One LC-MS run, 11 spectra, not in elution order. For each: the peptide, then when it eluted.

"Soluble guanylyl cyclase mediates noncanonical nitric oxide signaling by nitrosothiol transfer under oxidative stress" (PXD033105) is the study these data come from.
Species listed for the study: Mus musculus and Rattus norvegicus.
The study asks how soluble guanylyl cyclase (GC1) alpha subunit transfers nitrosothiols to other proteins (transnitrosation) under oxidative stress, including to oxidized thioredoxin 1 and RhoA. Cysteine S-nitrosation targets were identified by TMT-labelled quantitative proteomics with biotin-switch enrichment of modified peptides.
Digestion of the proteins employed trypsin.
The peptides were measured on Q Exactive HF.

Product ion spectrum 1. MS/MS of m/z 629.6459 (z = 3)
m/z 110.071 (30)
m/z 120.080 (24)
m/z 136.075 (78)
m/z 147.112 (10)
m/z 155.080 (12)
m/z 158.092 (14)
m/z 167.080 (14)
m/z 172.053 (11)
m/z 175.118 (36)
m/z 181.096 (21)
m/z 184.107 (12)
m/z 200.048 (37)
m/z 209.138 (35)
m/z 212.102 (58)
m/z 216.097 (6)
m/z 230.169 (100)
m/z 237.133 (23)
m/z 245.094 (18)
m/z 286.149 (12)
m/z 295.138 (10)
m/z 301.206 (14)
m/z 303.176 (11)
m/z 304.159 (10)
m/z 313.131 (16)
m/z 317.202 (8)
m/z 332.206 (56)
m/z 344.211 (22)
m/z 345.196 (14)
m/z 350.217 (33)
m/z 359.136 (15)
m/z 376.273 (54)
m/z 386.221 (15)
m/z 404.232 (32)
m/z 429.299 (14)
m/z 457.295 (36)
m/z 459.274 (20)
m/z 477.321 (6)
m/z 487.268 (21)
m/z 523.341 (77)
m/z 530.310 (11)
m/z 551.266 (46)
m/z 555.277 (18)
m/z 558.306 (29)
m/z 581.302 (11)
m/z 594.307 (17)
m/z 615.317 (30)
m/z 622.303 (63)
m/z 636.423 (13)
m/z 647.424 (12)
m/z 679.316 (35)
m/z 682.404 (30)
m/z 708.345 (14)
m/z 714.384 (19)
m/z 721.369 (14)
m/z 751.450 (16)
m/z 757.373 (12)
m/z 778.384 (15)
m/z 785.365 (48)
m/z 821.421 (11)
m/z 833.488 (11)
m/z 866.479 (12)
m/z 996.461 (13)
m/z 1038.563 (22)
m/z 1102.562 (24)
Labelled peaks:
175.118 y1 +R
303.176 y2 +Q
679.316 y6
778.384 y7 +V
1102.562 y10 +PNL
317.202 b1 +(+229.16)-S
404.232 b2 +S
551.266 b3 +M(+15.99)
622.303 b4 +A
785.365 b5 +Y
996.461 b7 +PN
158.092 y1-NH3
286.149 y2-NH3
615.317 y6-CH4SO
714.384 y7-CH4SO
1038.563 y10-CH4SO
386.221 b2-H2O
487.268 b3-CH4SO
558.306 b4-CH4SO
721.369 b5-CH4SO
594.307 a4
757.373 a5
136.075 Imm-Y
230.169 tag ion
Match: (+229.16)-SSM(+15.99)AYPNLVAM(+15.99)ASQR [99%]
Retention time: 119.9 min

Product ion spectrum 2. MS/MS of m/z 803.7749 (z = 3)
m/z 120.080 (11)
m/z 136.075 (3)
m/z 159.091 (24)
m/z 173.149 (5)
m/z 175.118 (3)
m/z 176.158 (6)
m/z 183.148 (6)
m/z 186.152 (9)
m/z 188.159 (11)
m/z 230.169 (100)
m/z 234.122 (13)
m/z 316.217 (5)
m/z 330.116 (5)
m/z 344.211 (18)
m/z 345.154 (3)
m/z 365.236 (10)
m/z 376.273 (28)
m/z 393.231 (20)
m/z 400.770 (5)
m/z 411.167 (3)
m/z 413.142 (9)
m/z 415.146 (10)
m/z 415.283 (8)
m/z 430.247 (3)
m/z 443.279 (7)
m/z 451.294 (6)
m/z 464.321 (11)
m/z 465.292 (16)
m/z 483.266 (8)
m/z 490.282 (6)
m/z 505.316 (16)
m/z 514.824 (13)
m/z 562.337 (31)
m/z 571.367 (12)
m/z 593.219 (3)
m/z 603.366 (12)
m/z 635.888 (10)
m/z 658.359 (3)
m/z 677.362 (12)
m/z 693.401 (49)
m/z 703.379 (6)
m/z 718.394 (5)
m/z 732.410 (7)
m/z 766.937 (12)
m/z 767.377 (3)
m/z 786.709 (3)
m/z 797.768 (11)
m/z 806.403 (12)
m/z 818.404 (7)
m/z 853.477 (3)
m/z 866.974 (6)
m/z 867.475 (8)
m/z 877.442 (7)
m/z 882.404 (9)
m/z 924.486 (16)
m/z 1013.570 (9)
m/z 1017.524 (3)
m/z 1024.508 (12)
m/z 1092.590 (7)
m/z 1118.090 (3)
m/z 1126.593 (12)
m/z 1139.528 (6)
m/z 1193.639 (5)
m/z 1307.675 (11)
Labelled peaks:
376.273 y1 +K(+229.16)
505.316 y2 +E
562.337 y3 +G
677.362 y4 +D
806.403 y5 +E
877.442 y6 +A
1024.508 y7 +F
1139.528 y8 +D
344.211 b1 +(+229.16)-N
443.279 b2 +V
400.770 b3(2+) +K(+229.16)
465.292 b4(2+) +E
514.824 b5(2+) +V
571.367 b6(2+) +L
635.888 b7(2+) +E
693.401 b8(2+) +D
766.937 b9(2+) +F
866.974 b11(2+) +AE
924.486 b12(2+) +D
1017.524 b14(2+) +GE
316.217 a1
415.283 a2
797.768 p-H2O(3+)
120.080 Imm-F
230.169 tag ion
867.475 b11(2+) M+1
Match: (+229.16)-NVK(+229.16)EVLEDFAEDGEK(+229.16) [99%]
Retention time: 167.1 min

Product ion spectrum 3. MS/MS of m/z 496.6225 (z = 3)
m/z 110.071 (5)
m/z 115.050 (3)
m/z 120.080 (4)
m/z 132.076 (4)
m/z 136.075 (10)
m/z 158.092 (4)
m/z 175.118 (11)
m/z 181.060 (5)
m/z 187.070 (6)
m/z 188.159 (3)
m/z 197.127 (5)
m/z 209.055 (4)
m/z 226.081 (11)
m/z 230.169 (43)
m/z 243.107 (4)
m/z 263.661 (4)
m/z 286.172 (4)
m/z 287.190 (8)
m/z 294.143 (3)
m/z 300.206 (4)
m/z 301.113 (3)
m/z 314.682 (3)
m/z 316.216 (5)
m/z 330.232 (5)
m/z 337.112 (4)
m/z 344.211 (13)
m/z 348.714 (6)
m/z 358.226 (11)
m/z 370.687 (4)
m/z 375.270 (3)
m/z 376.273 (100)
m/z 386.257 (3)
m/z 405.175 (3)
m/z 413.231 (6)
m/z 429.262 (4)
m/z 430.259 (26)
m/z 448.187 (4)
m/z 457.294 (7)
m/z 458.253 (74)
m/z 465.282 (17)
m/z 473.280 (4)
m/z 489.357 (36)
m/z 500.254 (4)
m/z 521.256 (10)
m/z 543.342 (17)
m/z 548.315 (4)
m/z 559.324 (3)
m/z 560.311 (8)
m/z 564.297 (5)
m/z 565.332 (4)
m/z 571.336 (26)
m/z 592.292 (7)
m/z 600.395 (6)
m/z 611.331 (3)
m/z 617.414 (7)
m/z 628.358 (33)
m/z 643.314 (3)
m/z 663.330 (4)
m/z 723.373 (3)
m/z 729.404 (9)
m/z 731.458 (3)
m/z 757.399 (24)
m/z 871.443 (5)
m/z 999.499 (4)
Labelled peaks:
376.273 y1 +K(+229.16)
489.357 y2 +I
617.414 y3 +Q
731.458 y4 +N
287.190 b1 +(+229.16)-G
344.211 b2 +G
458.253 b3 +N
571.336 b4 +L
628.358 b5 +G
757.399 b6 +E
871.443 b7 +N
999.499 b8 +Q
611.331 b5-NH3
316.216 a2
430.259 a3
543.342 a4
729.404 a6
187.070 int(GE)
243.107 int(NQ)
301.113 int(GEN)
230.169 tag ion
Match: (+229.16)-GGNLGENQIK(+229.16) [99%]
Retention time: 91.9 min

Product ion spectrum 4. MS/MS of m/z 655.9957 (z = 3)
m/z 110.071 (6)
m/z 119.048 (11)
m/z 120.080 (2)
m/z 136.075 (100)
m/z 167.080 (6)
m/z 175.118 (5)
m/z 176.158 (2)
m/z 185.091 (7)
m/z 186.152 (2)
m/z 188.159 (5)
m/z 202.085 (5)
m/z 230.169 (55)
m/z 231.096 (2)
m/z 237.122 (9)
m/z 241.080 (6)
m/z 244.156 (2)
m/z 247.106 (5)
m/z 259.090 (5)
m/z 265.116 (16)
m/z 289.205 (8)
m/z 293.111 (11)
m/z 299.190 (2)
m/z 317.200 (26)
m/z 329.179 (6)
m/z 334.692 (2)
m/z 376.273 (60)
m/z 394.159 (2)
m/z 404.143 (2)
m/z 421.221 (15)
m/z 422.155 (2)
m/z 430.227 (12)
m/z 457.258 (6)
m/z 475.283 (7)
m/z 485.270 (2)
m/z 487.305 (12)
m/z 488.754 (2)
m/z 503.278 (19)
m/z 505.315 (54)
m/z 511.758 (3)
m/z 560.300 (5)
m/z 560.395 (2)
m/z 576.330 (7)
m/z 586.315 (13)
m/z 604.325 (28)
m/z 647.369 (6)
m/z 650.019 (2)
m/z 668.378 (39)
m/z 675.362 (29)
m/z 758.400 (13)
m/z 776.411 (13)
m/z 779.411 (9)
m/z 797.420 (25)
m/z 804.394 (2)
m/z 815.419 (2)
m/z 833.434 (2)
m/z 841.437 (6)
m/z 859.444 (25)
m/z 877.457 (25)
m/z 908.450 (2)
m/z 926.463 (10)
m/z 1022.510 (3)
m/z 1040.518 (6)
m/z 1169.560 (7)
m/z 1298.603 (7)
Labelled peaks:
376.273 y1 +K(+229.16)
505.315 y2 +E
668.378 y3 +Y
334.692 y3(2+)
797.420 y4 +E
926.463 y5 +E
317.200 b1 +(+229.16)-S
503.278 b2 +W
604.325 b3 +T
675.362 b4 +A
776.411 b5 +T
877.457 b6 +T
1040.518 b7 +Y
1169.560 b8 +E
1298.603 b9 +E
487.305 y2-H2O
244.156 y2-H2O(2+)
779.411 y4-H2O
908.450 y5-H2O
485.270 b2-H2O
586.315 b3-H2O
758.400 b5-H2O
859.444 b6-H2O
1022.510 b7-H2O
289.205 a1
475.283 a2
576.330 a3
647.369 a4
231.096 int(EE-CO)
237.122 int(TY-CO)
241.080 int(EE-H2O)
247.106 int(TY-H2O)
259.090 int(EE)
265.116 int(TY)
293.111 int(YE)
394.159 int(TYE)
404.143 int(YEE-H2O)
422.155 int(YEE)
136.075 Imm-Y
230.169 tag ion
Match: (+229.16)-SWTATTYEEYEK(+229.16) [99%]
Retention time: 144.7 min

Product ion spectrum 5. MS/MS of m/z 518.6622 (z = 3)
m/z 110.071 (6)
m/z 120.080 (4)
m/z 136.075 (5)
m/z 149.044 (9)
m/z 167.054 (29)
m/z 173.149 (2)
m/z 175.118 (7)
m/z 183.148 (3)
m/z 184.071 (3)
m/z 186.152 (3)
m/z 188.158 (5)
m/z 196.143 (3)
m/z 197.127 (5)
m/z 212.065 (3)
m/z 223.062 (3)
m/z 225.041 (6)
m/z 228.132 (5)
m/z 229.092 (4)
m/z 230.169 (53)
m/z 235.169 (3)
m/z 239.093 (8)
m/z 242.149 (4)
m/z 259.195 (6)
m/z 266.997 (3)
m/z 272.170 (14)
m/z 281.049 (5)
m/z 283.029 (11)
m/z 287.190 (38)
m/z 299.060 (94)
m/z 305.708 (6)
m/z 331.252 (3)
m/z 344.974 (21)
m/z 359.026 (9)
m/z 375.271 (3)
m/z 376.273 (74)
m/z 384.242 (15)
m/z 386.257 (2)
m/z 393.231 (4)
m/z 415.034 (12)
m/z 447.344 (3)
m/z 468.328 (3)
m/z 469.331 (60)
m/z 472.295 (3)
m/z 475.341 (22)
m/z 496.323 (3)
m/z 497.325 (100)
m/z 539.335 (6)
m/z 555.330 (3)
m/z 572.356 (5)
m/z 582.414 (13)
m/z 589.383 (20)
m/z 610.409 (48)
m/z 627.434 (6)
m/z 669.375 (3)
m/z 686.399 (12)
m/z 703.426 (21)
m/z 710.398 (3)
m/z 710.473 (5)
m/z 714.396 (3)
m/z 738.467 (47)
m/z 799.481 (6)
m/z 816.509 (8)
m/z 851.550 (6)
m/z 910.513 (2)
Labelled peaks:
376.273 y1 +K(+229.16)
475.341 y2 +V
589.383 y3 +N
703.426 y4 +N
816.509 y5 +L
287.190 b1 +(+229.16)-G
384.242 b2 +P
497.325 b3 +I
610.409 b4 +L
738.467 b5 +Q
851.550 b6 +L
572.356 y3-NH3
686.399 y4-NH3
799.481 y5-NH3
259.195 a1
469.331 a3
582.414 a4
710.473 a5
228.132 int(LN)
229.092 int(NN)
242.149 int(LQ)
230.169 tag ion
Match: (+229.16)-GPILQLNNVK(+229.16) [99%]
Retention time: 148.5 min

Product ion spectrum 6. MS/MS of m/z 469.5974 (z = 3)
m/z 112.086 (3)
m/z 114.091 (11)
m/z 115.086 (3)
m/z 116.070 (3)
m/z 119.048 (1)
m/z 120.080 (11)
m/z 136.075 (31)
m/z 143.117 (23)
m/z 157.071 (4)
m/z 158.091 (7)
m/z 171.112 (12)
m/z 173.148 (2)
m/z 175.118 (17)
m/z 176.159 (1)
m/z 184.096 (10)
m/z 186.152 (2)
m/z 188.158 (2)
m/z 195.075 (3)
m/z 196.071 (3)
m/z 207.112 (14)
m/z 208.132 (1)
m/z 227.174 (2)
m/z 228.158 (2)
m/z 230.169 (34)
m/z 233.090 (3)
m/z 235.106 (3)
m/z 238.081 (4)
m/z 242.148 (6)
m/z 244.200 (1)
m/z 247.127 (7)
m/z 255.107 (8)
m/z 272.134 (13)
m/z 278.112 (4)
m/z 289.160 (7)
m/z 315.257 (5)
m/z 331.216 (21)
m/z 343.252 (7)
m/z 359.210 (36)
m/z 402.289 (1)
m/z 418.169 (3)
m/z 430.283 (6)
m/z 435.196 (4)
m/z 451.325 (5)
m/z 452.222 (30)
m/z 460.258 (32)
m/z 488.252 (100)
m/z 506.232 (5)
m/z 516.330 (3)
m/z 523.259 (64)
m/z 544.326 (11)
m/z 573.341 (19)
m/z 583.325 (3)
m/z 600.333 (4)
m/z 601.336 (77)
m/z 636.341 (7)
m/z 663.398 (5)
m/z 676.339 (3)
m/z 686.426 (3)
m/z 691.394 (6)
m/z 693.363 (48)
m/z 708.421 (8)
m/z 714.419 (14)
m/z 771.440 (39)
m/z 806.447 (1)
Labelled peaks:
175.118 y1 +R
289.160 y2 +N
452.222 y3 +Y
523.259 y4 +A
636.341 y5 +I
693.363 y6 +G
806.447 y7 +I
359.210 b1 +(+229.16)-E
488.252 b2 +E
601.336 b3 +L
714.419 b4 +I
771.440 b5 +G
158.091 y1-NH3
272.134 y2-NH3
435.196 y3-NH3
506.232 y4-NH3
676.339 y6-NH3
583.325 b3-H2O
331.216 a1
460.258 a2
573.341 a3
686.426 a4
143.117 int(IG-CO)
171.112 int(IG)
207.112 int(AY-CO)
227.174 int(LI)
235.106 int(AY)
242.148 int(GIA)
278.112 int(YN)
112.086 Imm-R-NH3
136.075 Imm-Y
230.169 tag ion
Match: (+229.16)-EELIGIAYNR [99%]
Retention time: 145.4 min

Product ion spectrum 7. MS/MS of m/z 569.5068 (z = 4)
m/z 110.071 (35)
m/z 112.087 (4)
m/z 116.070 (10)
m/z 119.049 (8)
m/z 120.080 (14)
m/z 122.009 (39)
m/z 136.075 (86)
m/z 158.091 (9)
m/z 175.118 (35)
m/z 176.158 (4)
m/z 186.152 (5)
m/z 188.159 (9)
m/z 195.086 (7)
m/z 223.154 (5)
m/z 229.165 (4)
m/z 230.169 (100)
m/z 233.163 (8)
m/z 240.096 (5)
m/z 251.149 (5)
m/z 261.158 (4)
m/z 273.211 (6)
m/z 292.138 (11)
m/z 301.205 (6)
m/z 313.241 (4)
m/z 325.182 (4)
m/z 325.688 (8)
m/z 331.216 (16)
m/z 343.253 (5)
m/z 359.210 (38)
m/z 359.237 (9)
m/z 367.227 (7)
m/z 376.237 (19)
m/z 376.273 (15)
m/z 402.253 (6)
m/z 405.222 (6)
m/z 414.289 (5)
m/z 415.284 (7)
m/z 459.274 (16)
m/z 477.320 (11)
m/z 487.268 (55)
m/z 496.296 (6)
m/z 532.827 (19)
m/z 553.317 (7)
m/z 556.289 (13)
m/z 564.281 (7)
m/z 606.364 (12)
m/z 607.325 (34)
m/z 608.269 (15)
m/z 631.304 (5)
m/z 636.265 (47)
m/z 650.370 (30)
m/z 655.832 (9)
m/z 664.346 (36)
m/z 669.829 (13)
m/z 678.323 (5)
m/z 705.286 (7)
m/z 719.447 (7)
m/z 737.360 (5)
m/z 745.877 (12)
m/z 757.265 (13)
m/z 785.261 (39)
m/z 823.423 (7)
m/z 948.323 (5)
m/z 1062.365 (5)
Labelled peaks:
175.118 y1 +R
359.237 y3 +LA
496.296 y4 +H
553.317 y5 +G
650.370 y6 +P
325.688 y6(2+)
532.827 y8(2+) +GK(+229.16)
607.325 y9(2+) +C(+45.99)
405.222 y9(3+)
664.346 y10(2+) +N
745.877 y11(2+) +Y
359.210 b1 +(+229.16)-E
487.268 b2 +Q
636.265 b3 +C(+45.99)
785.261 b4 +C(+45.99)
948.323 b5 +Y
1062.365 b6 +N
158.091 y1-NH3
655.832 y10-NH3(2+)
737.360 y11-NH3(2+)
331.216 a1
459.274 a2
608.269 a3
757.265 a4
195.086 int(GH)
223.154 int(HL-CO)
251.149 int(HL)
292.138 int(PGH)
415.284 int(GK(+229.16))
564.281 int(C(+45.99)GK(+229.16))
678.323 int(NC(+45.99)GK(+229.16))
110.071 Imm-H
112.087 Imm-R-NH3
136.075 Imm-Y
230.169 tag ion
Match: (+229.16)-EQC(+45.99)C(+45.99)YNC(+45.99)GK(+229.16)PGHLAR [99%]
Retention time: 120.1 min

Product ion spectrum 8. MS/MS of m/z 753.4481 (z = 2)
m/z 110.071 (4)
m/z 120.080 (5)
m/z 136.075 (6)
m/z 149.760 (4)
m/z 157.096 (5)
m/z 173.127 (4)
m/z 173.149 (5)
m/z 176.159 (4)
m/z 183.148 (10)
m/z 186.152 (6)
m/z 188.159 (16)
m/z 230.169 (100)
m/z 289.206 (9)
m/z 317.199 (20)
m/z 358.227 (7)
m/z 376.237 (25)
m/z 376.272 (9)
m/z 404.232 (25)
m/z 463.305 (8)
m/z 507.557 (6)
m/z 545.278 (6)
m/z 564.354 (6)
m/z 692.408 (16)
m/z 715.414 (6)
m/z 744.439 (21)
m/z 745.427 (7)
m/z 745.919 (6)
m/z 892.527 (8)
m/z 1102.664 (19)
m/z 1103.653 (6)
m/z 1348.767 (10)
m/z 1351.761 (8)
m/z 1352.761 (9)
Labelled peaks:
376.272 y1 +K(+229.16)
463.305 y2 +S
564.354 y3 +T
692.408 y4 +Q
892.527 y6 +TV
1102.664 y8 +PI
317.199 b1 +(+229.16)-S
404.232 b2 +S
715.414 b5 +PIT
289.206 a1
376.237 a2
744.439 p-H2O(2+)
230.169 tag ion
Match: (+229.16)-SSPITVQTSK(+229.16) [99%]
Retention time: 101.0 min

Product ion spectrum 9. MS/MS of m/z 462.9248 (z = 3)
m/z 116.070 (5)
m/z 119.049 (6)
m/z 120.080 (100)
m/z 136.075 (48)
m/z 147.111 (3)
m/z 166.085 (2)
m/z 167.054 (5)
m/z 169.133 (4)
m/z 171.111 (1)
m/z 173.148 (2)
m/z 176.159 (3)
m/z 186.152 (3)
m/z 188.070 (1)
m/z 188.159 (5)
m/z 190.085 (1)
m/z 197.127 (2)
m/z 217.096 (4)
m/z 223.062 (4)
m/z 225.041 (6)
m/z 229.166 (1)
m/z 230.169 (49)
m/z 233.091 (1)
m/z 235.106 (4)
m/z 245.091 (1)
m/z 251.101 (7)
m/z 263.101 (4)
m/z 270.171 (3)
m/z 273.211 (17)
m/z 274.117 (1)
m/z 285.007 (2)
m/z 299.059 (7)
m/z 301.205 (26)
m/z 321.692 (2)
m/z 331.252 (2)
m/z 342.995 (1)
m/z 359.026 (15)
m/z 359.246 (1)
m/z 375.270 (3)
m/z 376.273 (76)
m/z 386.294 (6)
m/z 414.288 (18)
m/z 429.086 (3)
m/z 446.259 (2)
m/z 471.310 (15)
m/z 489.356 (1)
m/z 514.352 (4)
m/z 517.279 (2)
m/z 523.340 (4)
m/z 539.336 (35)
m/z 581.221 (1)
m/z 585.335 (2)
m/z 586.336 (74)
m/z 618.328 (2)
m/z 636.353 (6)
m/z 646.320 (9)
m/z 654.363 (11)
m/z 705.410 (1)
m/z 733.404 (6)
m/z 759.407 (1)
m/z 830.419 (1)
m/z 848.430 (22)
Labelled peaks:
376.273 y1 +K(+229.16)
539.336 y2 +Y
270.171 y2(2+)
654.363 y3 +D
301.205 b1 +(+229.16)-A
414.288 b2 +L
471.310 b3 +G
586.336 b4 +D
733.404 b5 +F
848.430 b6 +D
359.246 y1-NH3
636.353 y3-H2O
830.419 b6-H2O
273.211 a1
386.294 a2
705.410 a5
171.111 int(LG)
235.106 int(DF-CO)
263.101 int(DF)
120.080 Imm-F
136.075 Imm-Y
230.169 tag ion
Match: (+229.16)-ALGDFDYK(+229.16) [99%]
Retention time: 146.5 min

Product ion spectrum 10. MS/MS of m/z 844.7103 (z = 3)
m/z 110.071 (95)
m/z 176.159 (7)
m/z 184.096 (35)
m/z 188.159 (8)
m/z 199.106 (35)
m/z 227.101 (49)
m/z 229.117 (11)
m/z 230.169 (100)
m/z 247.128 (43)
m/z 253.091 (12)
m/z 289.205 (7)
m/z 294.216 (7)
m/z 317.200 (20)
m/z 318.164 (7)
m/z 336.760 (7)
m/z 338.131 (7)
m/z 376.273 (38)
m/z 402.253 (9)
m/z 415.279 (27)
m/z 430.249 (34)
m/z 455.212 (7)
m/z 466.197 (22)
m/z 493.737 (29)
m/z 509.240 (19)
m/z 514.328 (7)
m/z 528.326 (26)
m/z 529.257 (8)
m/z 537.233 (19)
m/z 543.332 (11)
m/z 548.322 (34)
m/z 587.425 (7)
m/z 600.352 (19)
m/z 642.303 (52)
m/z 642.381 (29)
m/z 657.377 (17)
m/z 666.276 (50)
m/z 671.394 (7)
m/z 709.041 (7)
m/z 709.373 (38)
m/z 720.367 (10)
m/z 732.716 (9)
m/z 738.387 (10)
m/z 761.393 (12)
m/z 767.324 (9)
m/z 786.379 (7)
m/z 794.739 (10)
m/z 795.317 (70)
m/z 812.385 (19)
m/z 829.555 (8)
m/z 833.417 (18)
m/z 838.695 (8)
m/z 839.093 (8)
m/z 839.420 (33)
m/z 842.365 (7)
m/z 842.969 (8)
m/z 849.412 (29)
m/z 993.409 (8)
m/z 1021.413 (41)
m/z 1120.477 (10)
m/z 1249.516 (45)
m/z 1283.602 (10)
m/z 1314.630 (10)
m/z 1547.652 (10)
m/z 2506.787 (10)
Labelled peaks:
376.273 y1 +K(+229.16)
548.322 y3 +GD
720.367 y5 +GD
849.412 y6 +E
493.737 y7(2+) +H
529.257 y8(2+) +A
1283.602 y10 +PE
642.303 y10(2+)
317.200 b1 +(+229.16)-S
466.197 b2 +C(+45.99)
537.233 b3 +A
666.276 b4 +E
795.317 b5 +E
1021.413 b7 +PE
1120.477 b8 +V
1249.516 b9 +E
842.365 b13(2+)
289.205 a1
509.240 a3
767.324 a5
199.106 int(EP-CO)
227.101 int(EP)
229.117 int(EV)
455.212 int(EPEV)
110.071 Imm-H
230.169 tag ion
Match: (+229.16)-SC(+45.99)AEEPEVEPEAHEGDGDK(+229.16) [99%]
Retention time: 109.6 min

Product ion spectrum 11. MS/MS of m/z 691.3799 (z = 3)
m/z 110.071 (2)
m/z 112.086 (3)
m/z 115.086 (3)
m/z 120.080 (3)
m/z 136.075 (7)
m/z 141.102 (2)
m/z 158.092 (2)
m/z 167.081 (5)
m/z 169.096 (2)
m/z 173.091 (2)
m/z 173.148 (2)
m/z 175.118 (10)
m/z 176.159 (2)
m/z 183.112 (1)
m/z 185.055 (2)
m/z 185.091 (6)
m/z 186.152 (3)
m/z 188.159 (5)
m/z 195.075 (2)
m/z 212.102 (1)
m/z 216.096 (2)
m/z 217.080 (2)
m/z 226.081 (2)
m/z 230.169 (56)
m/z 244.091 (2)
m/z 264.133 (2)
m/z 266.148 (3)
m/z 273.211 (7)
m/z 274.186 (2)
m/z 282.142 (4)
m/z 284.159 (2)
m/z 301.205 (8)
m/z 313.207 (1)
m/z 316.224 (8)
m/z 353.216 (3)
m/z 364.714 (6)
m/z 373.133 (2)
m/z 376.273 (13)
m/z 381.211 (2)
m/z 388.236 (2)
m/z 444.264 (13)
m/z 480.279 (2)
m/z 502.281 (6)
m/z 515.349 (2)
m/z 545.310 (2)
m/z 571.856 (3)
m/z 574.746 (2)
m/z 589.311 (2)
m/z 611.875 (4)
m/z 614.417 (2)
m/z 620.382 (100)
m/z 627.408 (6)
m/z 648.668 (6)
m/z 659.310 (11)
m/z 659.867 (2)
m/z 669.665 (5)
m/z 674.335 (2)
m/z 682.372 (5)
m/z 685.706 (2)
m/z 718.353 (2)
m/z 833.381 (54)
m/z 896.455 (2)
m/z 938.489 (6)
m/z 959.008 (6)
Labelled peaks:
376.273 y1 +K(+229.16)
316.224 y3(2+) +VR
571.856 y8(2+)
620.382 y9(2+) +P
301.205 b1 +(+229.16)-A
388.236 b2 +S
502.281 b3 +N
589.311 b4 +S
718.353 b5 +E
833.381 b6 +D
515.349 y2-NH3
614.417 y3-NH3
273.211 a1
685.706 p-NH3(3+)
167.081 int(PS-H2O)
185.091 int(PS)
217.080 int(SE)
264.133 int(PPS-H2O)
266.148 int(PSV-H2O)
282.142 int(PPS)
284.159 int(PSV)
381.211 int(PPSV)
480.279 int(PPSVV)
112.086 Imm-R-NH3
230.169 tag ion
Match: (+229.16)-ASNSEDPPSVVEVRK(+229.16) [99%]
Retention time: 97.8 min